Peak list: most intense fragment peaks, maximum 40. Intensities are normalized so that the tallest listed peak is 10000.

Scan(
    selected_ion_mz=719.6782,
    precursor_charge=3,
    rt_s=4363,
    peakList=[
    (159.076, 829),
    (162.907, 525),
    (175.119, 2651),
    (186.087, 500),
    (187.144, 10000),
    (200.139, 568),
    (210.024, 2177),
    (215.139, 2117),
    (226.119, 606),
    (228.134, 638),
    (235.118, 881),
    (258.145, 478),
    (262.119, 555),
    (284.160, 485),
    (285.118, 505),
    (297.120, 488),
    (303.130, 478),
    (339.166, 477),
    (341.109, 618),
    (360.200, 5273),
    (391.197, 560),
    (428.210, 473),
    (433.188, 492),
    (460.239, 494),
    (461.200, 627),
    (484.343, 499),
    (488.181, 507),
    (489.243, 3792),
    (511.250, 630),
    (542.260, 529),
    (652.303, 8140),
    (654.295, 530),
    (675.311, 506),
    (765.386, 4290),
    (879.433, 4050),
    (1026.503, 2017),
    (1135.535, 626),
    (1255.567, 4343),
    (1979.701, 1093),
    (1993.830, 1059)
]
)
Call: TISASSQVQGGDFNLYEGQR
Probability correct: 99%
Alternatives: none
Share of listed intensity explained: 79%; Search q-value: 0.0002
Explained peaks: 187.144 -> a2; 652.303 -> y5; 360.200 -> y3; 1255.567 -> y11; 765.386 -> y6; 879.433 -> y7; 489.243 -> y4; 175.119 -> y1; 215.139 -> b2; 1026.503 -> y8; 159.076 -> internal SA; 228.134 -> internal QV; 200.139 -> internal QV-CO; 391.197 -> internal NLY; 262.119 -> internal FN; 285.118 -> internal SSQ-H2O; 186.087 -> internal QG; 460.239 -> b5; 284.160 -> b3-H2O; 303.130 -> internal SSQ

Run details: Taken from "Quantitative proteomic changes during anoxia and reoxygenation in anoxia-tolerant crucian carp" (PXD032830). Experimental condition: organism: Carassius carassius. The protein sample was treated with trypsin for digestion. Instrument | Q Exactive.